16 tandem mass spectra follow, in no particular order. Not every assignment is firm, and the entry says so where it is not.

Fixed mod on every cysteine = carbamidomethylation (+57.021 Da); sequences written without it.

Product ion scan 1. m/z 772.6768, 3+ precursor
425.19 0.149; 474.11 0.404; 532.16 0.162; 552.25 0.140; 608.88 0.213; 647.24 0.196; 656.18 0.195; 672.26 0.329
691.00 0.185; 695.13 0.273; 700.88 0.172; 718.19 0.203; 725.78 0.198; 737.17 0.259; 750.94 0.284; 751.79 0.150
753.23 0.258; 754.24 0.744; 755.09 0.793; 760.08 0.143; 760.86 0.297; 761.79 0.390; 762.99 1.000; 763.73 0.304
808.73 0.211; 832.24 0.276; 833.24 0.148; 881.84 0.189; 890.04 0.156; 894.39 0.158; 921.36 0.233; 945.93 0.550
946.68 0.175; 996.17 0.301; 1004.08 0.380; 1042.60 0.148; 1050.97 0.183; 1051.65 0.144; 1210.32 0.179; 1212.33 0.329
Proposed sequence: unknown

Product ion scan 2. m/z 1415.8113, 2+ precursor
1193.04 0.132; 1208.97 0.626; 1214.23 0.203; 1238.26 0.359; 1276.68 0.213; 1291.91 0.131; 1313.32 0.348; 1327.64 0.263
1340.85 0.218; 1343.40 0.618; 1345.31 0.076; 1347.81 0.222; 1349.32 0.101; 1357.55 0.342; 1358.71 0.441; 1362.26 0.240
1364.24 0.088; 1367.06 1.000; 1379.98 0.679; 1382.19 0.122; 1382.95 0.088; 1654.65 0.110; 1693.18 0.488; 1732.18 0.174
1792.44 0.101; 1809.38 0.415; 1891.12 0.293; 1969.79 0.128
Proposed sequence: unassigned

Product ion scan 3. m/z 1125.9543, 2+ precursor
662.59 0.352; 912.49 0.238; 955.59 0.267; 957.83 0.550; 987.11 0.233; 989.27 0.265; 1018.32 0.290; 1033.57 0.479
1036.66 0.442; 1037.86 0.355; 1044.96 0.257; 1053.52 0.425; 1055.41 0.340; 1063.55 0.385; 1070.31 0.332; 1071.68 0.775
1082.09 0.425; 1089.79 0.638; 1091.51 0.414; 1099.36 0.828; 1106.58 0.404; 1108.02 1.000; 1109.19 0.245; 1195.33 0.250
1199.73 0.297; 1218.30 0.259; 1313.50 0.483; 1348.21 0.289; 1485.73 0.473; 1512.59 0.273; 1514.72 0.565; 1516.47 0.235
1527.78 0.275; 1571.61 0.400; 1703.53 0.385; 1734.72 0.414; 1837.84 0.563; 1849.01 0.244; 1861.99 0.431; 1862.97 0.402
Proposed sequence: unidentified

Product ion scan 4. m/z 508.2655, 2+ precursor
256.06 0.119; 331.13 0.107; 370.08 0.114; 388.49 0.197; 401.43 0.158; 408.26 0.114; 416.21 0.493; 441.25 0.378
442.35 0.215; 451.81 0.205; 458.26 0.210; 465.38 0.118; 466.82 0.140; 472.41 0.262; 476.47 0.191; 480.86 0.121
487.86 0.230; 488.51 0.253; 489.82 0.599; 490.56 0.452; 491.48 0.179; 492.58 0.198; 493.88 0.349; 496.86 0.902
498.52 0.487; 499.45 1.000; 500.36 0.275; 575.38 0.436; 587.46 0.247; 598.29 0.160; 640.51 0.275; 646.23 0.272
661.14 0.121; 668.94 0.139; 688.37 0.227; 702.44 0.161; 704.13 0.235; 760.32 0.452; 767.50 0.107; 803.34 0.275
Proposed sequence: [+42.0106]-AAANAPIAM[+15.9949]K 80%
Peak annotations: y5 = 575.38 | y6 = 646.23 | y7 = 760.32 | y8^2 = 416.21 | y9^2 = 451.81 | b3 = 256.06 | b4 = 370.08 | b5 = 441.25 | precursor-H2O^2 = 499.45

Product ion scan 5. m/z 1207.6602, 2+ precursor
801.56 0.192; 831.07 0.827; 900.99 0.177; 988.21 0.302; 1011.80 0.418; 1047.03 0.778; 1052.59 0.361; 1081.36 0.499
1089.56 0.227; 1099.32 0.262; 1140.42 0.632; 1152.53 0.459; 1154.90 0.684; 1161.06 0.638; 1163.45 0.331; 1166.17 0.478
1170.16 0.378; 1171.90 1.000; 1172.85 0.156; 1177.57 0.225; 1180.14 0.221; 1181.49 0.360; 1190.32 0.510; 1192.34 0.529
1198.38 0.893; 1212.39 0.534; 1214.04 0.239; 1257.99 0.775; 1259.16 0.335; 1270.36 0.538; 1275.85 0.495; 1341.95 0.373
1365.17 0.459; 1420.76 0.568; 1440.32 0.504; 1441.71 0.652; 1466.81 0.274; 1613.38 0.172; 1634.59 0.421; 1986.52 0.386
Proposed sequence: none found

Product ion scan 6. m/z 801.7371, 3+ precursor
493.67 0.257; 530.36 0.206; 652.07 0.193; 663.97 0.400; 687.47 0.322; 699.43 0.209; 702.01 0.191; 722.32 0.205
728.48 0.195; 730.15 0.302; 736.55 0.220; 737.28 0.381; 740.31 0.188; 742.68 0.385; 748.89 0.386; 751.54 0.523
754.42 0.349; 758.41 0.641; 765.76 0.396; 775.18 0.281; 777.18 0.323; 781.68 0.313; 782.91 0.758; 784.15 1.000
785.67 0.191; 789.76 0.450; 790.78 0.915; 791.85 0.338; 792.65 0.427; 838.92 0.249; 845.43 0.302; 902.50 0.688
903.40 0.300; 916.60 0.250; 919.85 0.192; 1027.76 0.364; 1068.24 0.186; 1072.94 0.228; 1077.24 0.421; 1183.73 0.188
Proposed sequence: QYLSHVYADPNNVTPSLLESR 45%
Peak annotations: y8 = 902.50 | y12^2 = 663.97 | y15^2 = 838.92 | b6 = 728.48 | b12^2 = 702.01 | b13^2 = 751.54 | y8 13C = 903.40

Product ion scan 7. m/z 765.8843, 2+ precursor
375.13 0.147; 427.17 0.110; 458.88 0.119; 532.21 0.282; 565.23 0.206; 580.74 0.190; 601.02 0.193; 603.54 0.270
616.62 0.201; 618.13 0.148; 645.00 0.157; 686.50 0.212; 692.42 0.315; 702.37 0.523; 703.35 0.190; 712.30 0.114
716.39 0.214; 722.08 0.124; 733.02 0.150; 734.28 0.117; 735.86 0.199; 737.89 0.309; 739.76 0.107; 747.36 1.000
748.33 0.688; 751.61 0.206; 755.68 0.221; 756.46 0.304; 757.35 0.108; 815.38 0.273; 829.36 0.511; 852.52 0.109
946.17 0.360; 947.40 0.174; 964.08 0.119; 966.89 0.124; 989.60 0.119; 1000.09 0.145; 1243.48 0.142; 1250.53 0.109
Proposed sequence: DTLEQEIGLDELR 75%
Peak annotations: y4 = 532.21 | y6 = 702.37 | y7 = 815.38 | b6 = 716.39 | b7 = 829.36 | b11 = 1243.48 | precursor-H2O^2 = 756.46 | y6 13C = 703.35

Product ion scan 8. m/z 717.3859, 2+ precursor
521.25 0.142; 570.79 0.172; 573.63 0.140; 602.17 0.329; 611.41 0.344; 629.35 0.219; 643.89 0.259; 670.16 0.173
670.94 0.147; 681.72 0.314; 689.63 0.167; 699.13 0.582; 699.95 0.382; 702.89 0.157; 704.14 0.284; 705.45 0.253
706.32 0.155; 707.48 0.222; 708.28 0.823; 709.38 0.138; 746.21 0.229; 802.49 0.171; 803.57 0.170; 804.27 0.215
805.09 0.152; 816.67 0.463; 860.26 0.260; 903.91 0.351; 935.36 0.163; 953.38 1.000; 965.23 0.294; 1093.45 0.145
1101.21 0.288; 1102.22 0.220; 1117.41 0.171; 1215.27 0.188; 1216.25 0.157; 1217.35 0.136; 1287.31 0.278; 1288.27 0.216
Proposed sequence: VIQQYVENELAK 85%
Peak annotations: y8 = 965.23 | y9 = 1093.45 | y10^2 = 611.41 | b7 = 860.26 | b11 = 1287.31 | precursor-H2O^2 = 708.28 | b11 13C = 1288.27

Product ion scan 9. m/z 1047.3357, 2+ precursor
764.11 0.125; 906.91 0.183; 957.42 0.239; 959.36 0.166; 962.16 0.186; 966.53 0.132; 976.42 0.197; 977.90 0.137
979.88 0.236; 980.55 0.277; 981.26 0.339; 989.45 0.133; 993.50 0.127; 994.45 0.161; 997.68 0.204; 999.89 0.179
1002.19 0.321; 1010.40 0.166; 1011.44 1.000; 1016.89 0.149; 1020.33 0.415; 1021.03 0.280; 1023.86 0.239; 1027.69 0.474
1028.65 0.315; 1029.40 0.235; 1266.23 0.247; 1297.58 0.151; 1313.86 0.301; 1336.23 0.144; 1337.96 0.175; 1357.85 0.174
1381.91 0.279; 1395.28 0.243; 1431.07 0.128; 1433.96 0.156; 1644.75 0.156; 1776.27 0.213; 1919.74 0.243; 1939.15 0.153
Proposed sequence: no peptide assigned

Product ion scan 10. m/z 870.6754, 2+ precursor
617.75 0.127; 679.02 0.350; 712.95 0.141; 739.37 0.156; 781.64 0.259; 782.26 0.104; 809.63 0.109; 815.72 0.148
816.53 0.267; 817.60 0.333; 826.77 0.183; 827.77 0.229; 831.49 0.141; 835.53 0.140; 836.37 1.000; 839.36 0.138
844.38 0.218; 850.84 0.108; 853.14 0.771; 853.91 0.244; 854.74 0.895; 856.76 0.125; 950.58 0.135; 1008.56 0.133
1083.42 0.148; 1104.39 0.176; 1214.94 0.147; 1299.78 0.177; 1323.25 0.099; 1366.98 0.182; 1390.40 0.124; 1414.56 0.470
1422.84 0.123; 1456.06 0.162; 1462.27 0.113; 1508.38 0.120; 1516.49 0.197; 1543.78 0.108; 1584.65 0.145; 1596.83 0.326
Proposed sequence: unidentified

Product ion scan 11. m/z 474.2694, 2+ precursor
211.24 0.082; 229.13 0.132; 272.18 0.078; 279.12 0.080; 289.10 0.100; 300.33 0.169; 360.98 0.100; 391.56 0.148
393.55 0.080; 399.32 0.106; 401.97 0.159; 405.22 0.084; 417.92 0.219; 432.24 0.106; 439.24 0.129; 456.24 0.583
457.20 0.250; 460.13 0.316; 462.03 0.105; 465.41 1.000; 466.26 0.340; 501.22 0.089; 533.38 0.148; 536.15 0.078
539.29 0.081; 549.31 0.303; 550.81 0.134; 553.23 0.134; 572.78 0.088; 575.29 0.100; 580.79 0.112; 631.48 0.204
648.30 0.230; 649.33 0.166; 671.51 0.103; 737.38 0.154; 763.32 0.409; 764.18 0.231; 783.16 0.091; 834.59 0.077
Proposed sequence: ALDVFLNR 95%
Peak annotations: y2 = 289.10 | y3 = 401.97 | y4 = 549.31 | y5 = 648.30 | y6 = 763.32 | b3 = 300.33 | b4 = 399.32 | precursor-H2O^2 = 465.41 | y6 13C = 764.18

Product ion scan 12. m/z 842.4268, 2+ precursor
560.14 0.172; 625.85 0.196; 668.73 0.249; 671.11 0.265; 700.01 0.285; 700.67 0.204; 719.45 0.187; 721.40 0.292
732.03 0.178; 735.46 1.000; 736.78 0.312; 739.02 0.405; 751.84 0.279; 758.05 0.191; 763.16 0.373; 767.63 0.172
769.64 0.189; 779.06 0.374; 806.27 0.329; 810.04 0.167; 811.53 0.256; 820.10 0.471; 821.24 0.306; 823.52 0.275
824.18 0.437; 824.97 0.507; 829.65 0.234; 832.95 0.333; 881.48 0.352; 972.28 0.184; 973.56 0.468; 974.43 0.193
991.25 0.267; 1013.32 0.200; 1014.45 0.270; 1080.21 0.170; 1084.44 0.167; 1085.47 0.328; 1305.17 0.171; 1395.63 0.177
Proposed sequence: no confident match

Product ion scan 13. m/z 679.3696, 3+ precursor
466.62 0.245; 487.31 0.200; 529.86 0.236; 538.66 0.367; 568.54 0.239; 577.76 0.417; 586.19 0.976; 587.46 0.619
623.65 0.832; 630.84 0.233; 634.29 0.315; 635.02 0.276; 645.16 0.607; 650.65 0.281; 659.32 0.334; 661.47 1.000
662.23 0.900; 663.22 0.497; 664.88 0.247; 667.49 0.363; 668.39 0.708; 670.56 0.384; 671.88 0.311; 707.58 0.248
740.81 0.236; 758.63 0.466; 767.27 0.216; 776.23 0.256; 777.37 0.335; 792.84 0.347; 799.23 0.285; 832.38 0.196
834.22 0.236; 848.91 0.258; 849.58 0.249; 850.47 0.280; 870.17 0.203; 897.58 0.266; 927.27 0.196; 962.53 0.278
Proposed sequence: no reliable match

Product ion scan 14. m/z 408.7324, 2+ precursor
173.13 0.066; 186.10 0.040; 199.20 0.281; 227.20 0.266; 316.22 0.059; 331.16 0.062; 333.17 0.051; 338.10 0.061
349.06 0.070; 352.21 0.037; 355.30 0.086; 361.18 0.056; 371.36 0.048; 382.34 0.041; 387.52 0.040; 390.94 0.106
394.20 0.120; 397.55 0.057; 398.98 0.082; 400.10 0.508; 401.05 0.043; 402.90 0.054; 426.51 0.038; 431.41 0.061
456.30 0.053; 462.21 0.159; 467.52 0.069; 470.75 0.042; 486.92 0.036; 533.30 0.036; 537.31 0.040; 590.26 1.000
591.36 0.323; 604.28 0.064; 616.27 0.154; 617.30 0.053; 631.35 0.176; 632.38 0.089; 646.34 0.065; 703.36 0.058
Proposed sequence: LLGATGER 90%
Peak annotations: y3 = 361.18 | y4 = 462.21 | y5 = 533.30 | y6 = 590.26 | y7 = 703.36 | y7^2 = 352.21 | b2 = 227.20 | b4 = 355.30 | b5 = 456.30 | a2 = 199.20 | precursor-H2O^2 = 400.10 | y6 13C = 591.36

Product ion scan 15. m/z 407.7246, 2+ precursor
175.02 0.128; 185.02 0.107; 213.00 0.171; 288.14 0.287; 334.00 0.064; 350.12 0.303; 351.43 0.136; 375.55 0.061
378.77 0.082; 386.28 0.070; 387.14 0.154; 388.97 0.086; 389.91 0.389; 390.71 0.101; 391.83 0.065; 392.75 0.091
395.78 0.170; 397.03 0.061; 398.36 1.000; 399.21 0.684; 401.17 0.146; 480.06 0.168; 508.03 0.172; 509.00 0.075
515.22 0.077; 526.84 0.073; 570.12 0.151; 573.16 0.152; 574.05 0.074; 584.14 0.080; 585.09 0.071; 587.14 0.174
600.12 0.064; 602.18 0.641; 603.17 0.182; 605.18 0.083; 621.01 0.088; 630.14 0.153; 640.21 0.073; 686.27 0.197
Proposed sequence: DPSQVLR 90%
Peak annotations: y1 = 175.02 | y2 = 288.14 | y3 = 387.14 | y4 = 515.22 | y5 = 602.18 | y6^2 = 350.12 | b2 = 213.00 | b6 = 640.21 | a2 = 185.02 | precursor-H2O^2 = 398.36 | y5 13C = 603.17

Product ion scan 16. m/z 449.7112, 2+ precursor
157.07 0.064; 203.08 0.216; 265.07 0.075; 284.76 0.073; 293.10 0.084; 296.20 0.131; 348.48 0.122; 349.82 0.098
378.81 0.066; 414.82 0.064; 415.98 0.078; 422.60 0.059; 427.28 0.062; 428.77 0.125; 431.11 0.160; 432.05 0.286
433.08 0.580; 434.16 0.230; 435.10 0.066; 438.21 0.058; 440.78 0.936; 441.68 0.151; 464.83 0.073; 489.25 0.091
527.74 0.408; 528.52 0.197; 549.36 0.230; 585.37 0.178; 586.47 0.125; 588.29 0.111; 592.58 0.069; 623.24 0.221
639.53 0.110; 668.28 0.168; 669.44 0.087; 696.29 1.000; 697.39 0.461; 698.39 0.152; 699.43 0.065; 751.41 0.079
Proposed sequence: FDSDSSLK 45%
Peak annotations: y5 = 549.36 | y7 = 751.41 | precursor-H2O^2 = 440.78

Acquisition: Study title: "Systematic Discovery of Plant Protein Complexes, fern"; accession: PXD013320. Source organism: Ceratopteris richardii. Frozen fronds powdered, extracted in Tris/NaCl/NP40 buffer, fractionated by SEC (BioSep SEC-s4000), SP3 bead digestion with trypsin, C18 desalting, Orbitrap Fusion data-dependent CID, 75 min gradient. For digestion, trypsin was used. Source instrument: Orbitrap Fusion. Fragments were measured at unit resolution, so match them within 0.5 m/z.